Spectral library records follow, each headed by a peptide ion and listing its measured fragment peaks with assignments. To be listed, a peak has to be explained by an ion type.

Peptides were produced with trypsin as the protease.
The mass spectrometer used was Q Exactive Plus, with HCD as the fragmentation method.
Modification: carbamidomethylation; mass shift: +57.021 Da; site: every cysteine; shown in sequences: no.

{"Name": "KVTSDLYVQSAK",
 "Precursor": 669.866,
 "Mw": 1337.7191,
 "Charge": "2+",
 "mz": [101.071, 101.108, 129.102, 130.086, 136.076, 147.113, 200.140, 201.124, 210.161, 211.144, 218.149, 228.170, 305.181, 416.209, 433.241, 513.272, 532.304, 627.329, 660.848, 661.345, 695.368, 807.422, 808.442, 906.481, 923.476, 1010.501, 1093.542, 1111.559, 1210.614],
 "abundance": [0.04, 0.07, 1.00, 0.08, 0.12, 0.17, 0.02, 0.06, 0.04, 0.03, 0.06, 0.06, 0.08, 0.04, 0.11, 0.03, 0.08, 0.02, 0.06, 0.06, 0.06, 0.04, 0.06, 0.04, 0.06, 0.08, 0.02, 0.32, 0.08],
 "label": ["imm Q", "a1", "y1-H2O", "y1-NH3", "imm Y", "y1", "y2-H2O", "y2-NH3", "b2-H2O", "b2-NH3", "y2", "b2", "y3", "y4-NH3", "y4", "b5-H2O", "y5", "b6-NH3", "precursor-H2O^2+", "precursor-NH3^2+", "y6", "b7", "y7", "b8", "y8", "y9", "y10-H2O", "y10", "y11"]}
Confidence in the match: 99%

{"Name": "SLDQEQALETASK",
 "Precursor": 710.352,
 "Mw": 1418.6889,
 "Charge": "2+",
 "mz": [101.071, 129.102, 130.086, 147.112, 173.128, 183.112, 201.122, 215.138, 216.133, 229.117, 234.144, 243.133, 244.092, 258.108, 298.138, 305.180, 316.149, 373.134, 406.228, 444.206, 535.268, 543.770, 573.245, 648.354, 719.390, 829.429, 830.424, 847.447, 958.479, 959.464, 976.488, 1087.527, 1104.545, 1219.573],
 "abundance": [0.10, 0.23, 0.09, 0.16, 1.00, 0.03, 0.35, 0.03, 0.04, 0.03, 0.20, 0.04, 0.22, 0.06, 0.04, 0.09, 0.12, 0.08, 0.23, 0.05, 0.22, 0.05, 0.05, 0.23, 0.32, 0.03, 0.14, 0.23, 0.08, 0.03, 0.26, 0.07, 0.06, 0.19],
 "label": ["imm Q", "y1-H2O", "y1-NH3", "y1", "a2", "b2-H2O", "b2", "internal LE-CO", "y2-H2O", "internal LD", "y2", "internal LE", "internal DQ", "internal QE", "b3-H2O", "y3", "b3", "internal DQE", "y4", "b4", "y5", "y10-H2O^2+", "b5", "y6", "y7", "y8-H2O", "y8-NH3", "y8", "y9-H2O", "y9-NH3", "y9", "y10-NH3", "y10", "y11"]}
Confidence in the match: 99%

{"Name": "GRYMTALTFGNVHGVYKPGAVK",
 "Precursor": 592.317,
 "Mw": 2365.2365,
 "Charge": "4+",
 "mz": [172.071, 187.143, 215.137, 221.127, 226.117, 246.179, 249.123, 294.155, 319.138, 325.185, 331.654, 408.195, 471.290, 508.230, 528.301, 577.834, 587.812, 588.062, 588.314, 599.389, 609.278, 634.857, 652.319, 662.298, 663.369, 680.314, 728.387, 736.899, 762.447, 765.402, 778.915, 787.422, 793.398, 843.961, 861.519, 876.431, 894.443, 918.535, 1055.593],
 "abundance": [0.05, 0.07, 0.08, 0.22, 0.11, 0.07, 0.07, 0.06, 0.08, 0.12, 0.07, 0.06, 0.49, 0.09, 0.30, 0.06, 0.06, 0.07, 0.07, 0.08, 0.20, 0.06, 0.32, 0.06, 0.44, 1.00, 0.05, 0.42, 0.15, 0.21, 0.06, 0.43, 0.42, 0.05, 0.07, 0.15, 0.11, 0.47, 0.30],
 "label": ["internal GN", "internal LT-CO", "internal LT", "internal TF-CO", "internal PGA", "y2", "internal TF", "internal VHG", "internal FGN", "internal PGAV", "b6-H2O^2+", "internal GNVH", "y5", "b4", "y10^2+", "y11^2+", "precursor-H2O^4+", "precursor-H2O^4+ isotope", "precursor-H2O^4+ 2nd isotope", "y6", "b5", "y12^2+", "a6", "b6-H2O", "y13^2+", "b6", "y14-NH3^2+", "y14^2+", "y7", "a7", "y15-NH3^2+", "y15^2+", "b7", "y16^2+", "y8", "b8-H2O", "b8", "y9", "y10"]}
Confidence in the match: 99%

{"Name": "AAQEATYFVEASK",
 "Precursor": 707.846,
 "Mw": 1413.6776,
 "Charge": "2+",
 "mz": [101.071, 115.086, 120.081, 129.102, 130.086, 136.075, 143.081, 147.112, 200.102, 201.087, 230.113, 234.144, 240.097, 258.108, 271.139, 305.181, 311.139, 329.144, 383.152, 400.181, 412.183, 416.213, 434.224, 533.292, 627.802, 680.357, 843.423, 944.468, 1015.507, 1126.537, 1144.546],
 "abundance": [1.00, 0.41, 0.22, 0.65, 0.21, 0.54, 0.58, 0.42, 0.31, 0.09, 0.13, 0.22, 0.16, 0.35, 0.36, 0.36, 0.10, 0.24, 0.11, 0.20, 0.10, 0.12, 0.40, 0.34, 0.31, 0.56, 0.45, 0.60, 0.52, 0.11, 0.44],
 "label": ["imm Q", "a2", "imm F", "y1-H2O", "y1-NH3", "imm Y", "b2", "y1", "internal AQ", "internal EA", "internal QE-CO", "y2", "internal QE-H2O", "internal QE", "b3", "y3", "internal YF", "internal AQE", "b4-NH3", "b4", "internal TYF", "y4-H2O", "y4", "y5", "y11-H2O^2+", "y6", "y7", "y8", "y9", "y10-H2O", "y10"]}
Confidence in the match: 99%

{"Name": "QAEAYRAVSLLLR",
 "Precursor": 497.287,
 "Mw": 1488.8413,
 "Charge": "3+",
 "mz": [112.087, 136.075, 143.117, 158.092, 159.111, 171.112, 172.107, 173.127, 175.118, 182.092, 183.076, 187.106, 199.180, 201.086, 201.122, 227.174, 258.144, 271.174, 288.202, 312.117, 401.285, 464.309, 491.282, 514.368, 545.838, 581.357, 601.401, 636.872, 645.877, 681.395, 771.509, 773.353],
 "abundance": [0.08, 0.58, 0.26, 0.09, 0.09, 0.11, 0.09, 0.23, 0.51, 0.14, 0.22, 0.09, 0.13, 0.10, 0.32, 0.07, 0.07, 0.10, 0.11, 0.14, 0.22, 0.09, 1.00, 0.13, 0.32, 0.57, 0.47, 0.16, 0.60, 0.24, 0.10, 0.12],
 "label": ["imm R-NH3", "imm Y", "internal AV-CO", "y1-NH3", "internal VS-CO", "internal AV", "a2", "internal SL-CO", "y1", "b2-H2O", "b2-NH3", "internal VS", "internal LL-CO", "internal AE", "internal SL", "internal LL", "internal AVS", "y2-NH3", "y2", "b3-NH3", "y3", "y8^2+", "precursor-H2O^3+", "y4", "y9^2+", "y10^2+", "y5", "y11-H2O^2+", "y11^2+", "y12^2+", "y7", "b7-NH3"]}
Confidence in the match: 99%